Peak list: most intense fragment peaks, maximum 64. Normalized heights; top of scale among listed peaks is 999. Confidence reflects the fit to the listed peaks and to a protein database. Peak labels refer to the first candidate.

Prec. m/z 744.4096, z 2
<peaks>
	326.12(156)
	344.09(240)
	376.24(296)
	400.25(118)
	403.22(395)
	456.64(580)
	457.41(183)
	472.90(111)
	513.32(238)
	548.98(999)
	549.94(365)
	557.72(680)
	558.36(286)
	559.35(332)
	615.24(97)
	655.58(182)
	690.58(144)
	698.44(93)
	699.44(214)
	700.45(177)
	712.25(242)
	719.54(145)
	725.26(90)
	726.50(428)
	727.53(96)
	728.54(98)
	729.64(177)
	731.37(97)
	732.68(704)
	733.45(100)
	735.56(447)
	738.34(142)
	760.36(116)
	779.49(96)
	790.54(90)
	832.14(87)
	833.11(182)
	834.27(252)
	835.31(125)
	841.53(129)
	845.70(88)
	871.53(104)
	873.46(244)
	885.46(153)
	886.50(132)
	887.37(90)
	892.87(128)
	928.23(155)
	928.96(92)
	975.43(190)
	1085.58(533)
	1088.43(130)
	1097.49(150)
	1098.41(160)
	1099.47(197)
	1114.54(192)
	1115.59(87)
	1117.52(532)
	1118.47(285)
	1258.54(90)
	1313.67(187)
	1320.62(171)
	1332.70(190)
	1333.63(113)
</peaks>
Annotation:
- 400.25: b_2
- 403.22: y_3
- 513.32: b_3
- 615.24: y_5
- 735.56: precursor-H2O++
- 760.36: b_5
- 873.46: b_6
- 975.43: y_8
- 1085.58: b_8
- 1088.43: y_9
- 1313.67: b_10
Sequence: (+229.16)-GLLSC(+57.02)LPDVER
Confidence in the match: confident
Elemental formula: C61[13C]4H111N16[15N]O20S
Mass error: +2.0 ppm
Intensity explained: 19%
Backbone bonds with an ion: 6 of 10
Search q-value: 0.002
Protein: Rho GTPase-activating protein SYDE1 (SYDE1, Q6ZW31)
Organism: Homo sapiens
Neutral mass: 1486.805 Da

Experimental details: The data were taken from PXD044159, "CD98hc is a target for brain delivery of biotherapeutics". The biological source of the sample is Homo sapiens. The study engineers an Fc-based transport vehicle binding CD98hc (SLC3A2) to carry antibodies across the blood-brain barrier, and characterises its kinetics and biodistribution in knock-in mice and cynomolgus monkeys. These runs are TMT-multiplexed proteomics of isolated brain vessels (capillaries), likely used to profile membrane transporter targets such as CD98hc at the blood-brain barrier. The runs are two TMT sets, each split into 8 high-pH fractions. The sample was digested using trypsin. Fragmentation was carried out by CID, with Orbitrap Fusion as the instrument. Expect fragment mass errors of up to 0.5 m/z.